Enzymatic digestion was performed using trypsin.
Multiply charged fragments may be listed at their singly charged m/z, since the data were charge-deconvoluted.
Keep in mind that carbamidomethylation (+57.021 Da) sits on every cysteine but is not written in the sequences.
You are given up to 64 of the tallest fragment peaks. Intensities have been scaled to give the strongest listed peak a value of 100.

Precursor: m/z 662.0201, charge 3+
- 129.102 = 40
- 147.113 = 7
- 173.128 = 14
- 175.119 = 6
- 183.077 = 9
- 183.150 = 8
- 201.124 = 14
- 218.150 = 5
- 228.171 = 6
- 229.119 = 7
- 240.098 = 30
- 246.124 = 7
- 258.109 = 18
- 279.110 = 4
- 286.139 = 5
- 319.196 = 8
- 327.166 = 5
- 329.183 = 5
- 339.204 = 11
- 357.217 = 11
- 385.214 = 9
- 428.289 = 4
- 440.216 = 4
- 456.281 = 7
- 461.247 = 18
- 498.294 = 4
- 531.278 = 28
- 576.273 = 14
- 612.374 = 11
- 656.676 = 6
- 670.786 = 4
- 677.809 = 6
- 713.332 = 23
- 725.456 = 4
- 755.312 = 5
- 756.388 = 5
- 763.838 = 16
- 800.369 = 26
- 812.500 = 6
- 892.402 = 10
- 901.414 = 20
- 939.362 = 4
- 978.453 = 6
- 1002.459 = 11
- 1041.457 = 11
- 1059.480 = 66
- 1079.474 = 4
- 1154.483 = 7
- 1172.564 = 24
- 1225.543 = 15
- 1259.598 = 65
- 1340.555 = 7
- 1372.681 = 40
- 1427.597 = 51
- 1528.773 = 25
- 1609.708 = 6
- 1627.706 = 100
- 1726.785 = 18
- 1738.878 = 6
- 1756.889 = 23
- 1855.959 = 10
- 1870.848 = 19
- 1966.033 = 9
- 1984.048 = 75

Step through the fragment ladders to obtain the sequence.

From precursor m/z 662.0201 and charge 3+, the neutral mass comes to 1983.038 Da.

Beginning at water plus a proton (19.018), read the y ions from the C-terminus:
y1 175.119: +156.101 = R
y ion 461.247: +286.128 = residues not identified by this step
y ion 576.273: +115.026 = D
y ion 713.332: +137.059 = H
y ion 800.369: +87.037 = S
y ion 901.414: +101.045 = T
y ion 1002.459: +101.045 = T
y ion 1059.480: +57.021 = G
y ion 1172.564: +113.084 = L/I
y ion 1259.598: +87.034 = S
y ion 1372.681: +113.083 = L/I
y ion 1528.773: +156.092 = a gap (could be R, or G + V, in either order)
y ion 1756.889: +228.116 = a gap (could be D + L/I, or E + V, in either order)
y ion 1855.959: +99.070 = V
The gap from the last y ion to the whole peptide (MH+) is 128.09, which corresponds to K

Starting from a proton (1.007), the b series reads from the N-terminus:
b2 228.171: +227.164 = a gap (could be K + V, in either order)
b3 357.217: +129.046 = E
b4 456.281: +99.064 = V
b ion 612.374: +156.093 = a gap (could be R, or G + V, in either order)
b ion 725.456: +113.082 = L/I

What the steps support is KVEV[156.093 Da]LSLGTTSHD[286.128 Da]R; they leave the rest open. Any L could be I.

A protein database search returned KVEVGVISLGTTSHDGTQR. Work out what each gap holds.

GV accounts for the 156.093 gap (calc. 156.090).
GTQ accounts for the 286.128 gap (calc. 286.128).
Its calculated mass is 1983.039 Da, and the precursor gives 1983.038.

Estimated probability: 99%
Peaks accounted for: 1984.05 (parent), 1059.48 (y(10)), 1259.60 (y(12)), 1372.68 (y(13)), 800.37 (y(7)), 1528.77 (y(15)), 1172.56 (y(11)), 713.33 (y(6)), 1756.89 (y(17)), 901.41 (y(8)), 461.25 (y(4)), 201.12 (internal IS), 576.27 (y(5)), 173.13 (internal IS-28), 1002.46 (y(9)), 612.37 (b(6)), 357.22 (b(3)), 339.20 (b(3)-18), 1855.96 (y(18)), 229.12 (internal VE), 456.28 (b(4)), 175.12 (y(1)), 1738.88 (y(17)-18), 228.17 (b(2)), 286.14 (internal EVG), 725.46 (b(7)), 428.29 (a(4))